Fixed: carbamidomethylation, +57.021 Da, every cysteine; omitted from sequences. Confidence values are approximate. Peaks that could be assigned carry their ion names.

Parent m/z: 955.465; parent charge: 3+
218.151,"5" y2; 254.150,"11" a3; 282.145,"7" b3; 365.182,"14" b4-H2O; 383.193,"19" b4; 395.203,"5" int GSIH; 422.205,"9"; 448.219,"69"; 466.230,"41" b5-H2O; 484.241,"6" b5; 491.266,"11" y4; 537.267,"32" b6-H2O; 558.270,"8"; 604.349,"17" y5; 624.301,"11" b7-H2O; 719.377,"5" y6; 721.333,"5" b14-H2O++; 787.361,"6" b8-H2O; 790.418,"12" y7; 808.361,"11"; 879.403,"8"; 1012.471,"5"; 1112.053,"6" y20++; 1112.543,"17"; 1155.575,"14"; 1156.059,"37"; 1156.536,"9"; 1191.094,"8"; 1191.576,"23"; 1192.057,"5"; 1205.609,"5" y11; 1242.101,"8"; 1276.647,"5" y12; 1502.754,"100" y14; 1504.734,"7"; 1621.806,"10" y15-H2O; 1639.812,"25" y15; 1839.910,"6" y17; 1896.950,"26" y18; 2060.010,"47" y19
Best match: (pyro)-QGITTASYYGSIHPEATNSLADLCLAK
Conf.: almost certain
Mods: cyclisation to pyroglutamate on the N-terminus
Chemical formula: C125H194N32O43S
Theoretical neutral mass: 2863.3698 Da
Intensity explained: 65%
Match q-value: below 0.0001
From protein: Guanine deaminase (SMACR_08917, A0A8S8ZJU9)
Taxon: Sordaria macrospora
Measured neutral mass: 2863.373 Da

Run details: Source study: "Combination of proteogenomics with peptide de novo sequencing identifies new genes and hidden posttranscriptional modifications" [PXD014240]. This sample is of Sordaria macrospora origin. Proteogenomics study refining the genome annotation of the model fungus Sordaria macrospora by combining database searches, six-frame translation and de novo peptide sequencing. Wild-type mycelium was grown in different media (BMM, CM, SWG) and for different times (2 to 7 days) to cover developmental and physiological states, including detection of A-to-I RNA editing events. Conditions of this sample: strain: R19027 (wild type); genotype: wild type; genome: PRJNA391581; material: mycelium; time: 7 days; medium: BMM liquid medium; method: trypsin digestion, pH 8. Proteolytic enzyme: trypsin.